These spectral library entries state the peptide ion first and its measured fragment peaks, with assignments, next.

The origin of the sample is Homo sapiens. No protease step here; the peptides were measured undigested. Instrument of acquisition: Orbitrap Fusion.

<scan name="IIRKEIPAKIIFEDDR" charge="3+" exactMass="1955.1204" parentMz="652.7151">
<mz>101.07 109.42 116.07 117.69 120.56 129.10 131.16 164.19 171.10 173.47 173.48 175.12 176.71 177.08 210.30 226.16 227.21 256.74 264.53 290.15 300.12 352.13 355.07 359.03 395.43 409.17 525.34 567.89 572.89 576.00 581.89 586.74 635.69 640.41 641.03 673.73 681.29 753.50 794.37 907.45 921.59 953.55 960.53 1921.07 1956.13 2033.15</mz>
<intensity>5.6 3.7 28.7 3.7 5.2 28.7 4.5 5.3 6.3 28.5 19.1 6.0 5.7 5.5 6.4 7.0 5.5 5.9 6.4 15.3 7.6 7.3 36.6 6.3 7.3 6.6 21.1 12.3 8.4 7.7 16.5 8.6 9.7 13.0 4.1 18.2 31.2 12.5 43.9 47.3 11.3 15.9 11.9 25.5 100.0 30.5</intensity>
<annotation>"" "" "" "" "" "" "" "" "" "" "" "y(1)" "" "" "" "" "" "" "" "y(2)" "" "" "" "" "" "" "b(9)++" "" "b(10)-H2O++" "" "b(10)++" "" "" "b(5)" "" "" "y(5)" "b(6)" "y(6)" "y(7)" "b(8)" "" "" "" "parent" ""</annotation>
</scan>
Posterior probability: 99%